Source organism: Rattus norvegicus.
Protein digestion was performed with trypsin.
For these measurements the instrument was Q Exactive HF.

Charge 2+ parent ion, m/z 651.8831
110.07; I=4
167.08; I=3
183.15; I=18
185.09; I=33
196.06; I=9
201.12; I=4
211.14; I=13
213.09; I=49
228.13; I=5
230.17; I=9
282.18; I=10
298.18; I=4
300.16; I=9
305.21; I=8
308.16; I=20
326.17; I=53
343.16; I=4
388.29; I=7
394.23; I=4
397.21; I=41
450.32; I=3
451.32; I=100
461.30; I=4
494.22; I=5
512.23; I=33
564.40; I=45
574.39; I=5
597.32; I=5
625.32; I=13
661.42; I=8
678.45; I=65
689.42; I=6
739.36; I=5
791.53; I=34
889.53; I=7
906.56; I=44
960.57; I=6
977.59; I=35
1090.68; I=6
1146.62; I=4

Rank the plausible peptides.
DPLADLNIK[+304.2071] (high)

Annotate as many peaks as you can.
m/z 183.15: internal PL-CO
m/z 185.09: a2
m/z 211.14: internal PL
m/z 213.09: b2
m/z 228.13: internal LN
m/z 282.18: internal PLA
m/z 298.18: a3
m/z 300.16: internal LAD
m/z 305.21: cleaved tag
m/z 308.16: b3-H2O
m/z 326.17: b3
m/z 343.16: internal DLN
m/z 397.21: b4
m/z 451.32: y1
m/z 494.22: b5-H2O
m/z 512.23: b5
m/z 564.40: y2
m/z 597.32: a6
m/z 625.32: b6
m/z 661.42: y3-NH3
m/z 678.45: y3
m/z 739.36: b7
m/z 791.53: y4
m/z 889.53: y5-NH3
m/z 906.56: y5
m/z 960.57: y6-NH3
m/z 977.59: y6
m/z 1090.68: y7

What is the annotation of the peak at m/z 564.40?
The ion y2 gives the peak at m/z 564.40; it corresponds to the last 2 residues (IK), charge 1+.